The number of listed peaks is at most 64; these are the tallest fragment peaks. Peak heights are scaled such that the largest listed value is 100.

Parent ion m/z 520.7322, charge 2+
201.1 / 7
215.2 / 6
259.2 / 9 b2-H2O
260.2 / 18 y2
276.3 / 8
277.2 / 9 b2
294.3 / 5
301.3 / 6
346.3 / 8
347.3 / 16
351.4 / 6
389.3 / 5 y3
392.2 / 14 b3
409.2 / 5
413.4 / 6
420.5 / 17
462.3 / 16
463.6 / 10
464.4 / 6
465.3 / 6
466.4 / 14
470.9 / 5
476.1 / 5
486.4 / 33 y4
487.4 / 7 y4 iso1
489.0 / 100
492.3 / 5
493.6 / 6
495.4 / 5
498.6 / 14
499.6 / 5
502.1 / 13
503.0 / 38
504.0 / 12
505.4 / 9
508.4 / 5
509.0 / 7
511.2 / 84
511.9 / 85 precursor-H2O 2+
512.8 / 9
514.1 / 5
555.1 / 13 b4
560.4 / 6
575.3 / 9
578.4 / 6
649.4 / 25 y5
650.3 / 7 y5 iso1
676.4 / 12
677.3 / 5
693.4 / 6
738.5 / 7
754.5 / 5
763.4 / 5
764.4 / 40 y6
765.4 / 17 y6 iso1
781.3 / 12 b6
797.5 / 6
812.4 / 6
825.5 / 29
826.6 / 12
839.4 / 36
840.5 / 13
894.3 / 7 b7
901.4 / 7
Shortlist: {"M[+15.9949]EDYPELK": "98%"}
Monoisotopic mass: 1039.4532 Da; Intensity explained: 32%; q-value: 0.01; Stretches of unproven order: M1-E2

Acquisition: The study's record names Bathymodiolus thermophilus and Bathymodiolus azoricus. Conditions of this sample: material: gill tissue. Cleavage enzyme: trypsin. MS2 resolution: low (0.5 m/z tolerance).